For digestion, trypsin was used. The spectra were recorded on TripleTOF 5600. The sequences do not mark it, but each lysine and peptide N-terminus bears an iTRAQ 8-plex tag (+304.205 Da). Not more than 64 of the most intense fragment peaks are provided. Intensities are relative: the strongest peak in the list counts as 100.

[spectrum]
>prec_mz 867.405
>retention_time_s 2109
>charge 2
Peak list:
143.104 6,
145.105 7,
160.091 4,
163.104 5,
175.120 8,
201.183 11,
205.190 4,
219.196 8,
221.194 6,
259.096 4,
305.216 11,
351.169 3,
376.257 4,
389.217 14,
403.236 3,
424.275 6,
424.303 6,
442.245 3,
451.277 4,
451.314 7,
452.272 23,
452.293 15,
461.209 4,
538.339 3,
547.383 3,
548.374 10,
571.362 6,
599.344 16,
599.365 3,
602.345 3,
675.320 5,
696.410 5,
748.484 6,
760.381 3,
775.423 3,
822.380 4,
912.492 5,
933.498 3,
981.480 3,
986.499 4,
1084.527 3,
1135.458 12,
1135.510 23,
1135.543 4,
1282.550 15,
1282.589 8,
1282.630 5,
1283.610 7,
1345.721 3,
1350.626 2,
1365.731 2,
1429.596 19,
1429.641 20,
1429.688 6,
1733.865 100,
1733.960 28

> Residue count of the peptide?
Its length is 12 residues.

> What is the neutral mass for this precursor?
Mass (neutral) 1732.795 Da, computed as (m/z − 1.00728) × 2.

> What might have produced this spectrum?
FFPSEFGNDVDR, very high

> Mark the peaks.
| m/z | ion |
|---|---|
| 175.120 | y1 |
| 305.216 | cleaved tag |
| 389.217 | y3 |
| 452.272 | b1 |
| 461.209 | internal-FPSE |
| 571.362 | a2 |
| 599.344 | b2 |
| 675.320 | y6 |
| 696.410 | b3 |
| 822.380 | y7 |
| 912.492 | b5 |
| 1135.510 | y10 |
| 1282.589 | y11 |
| 1733.865 | p |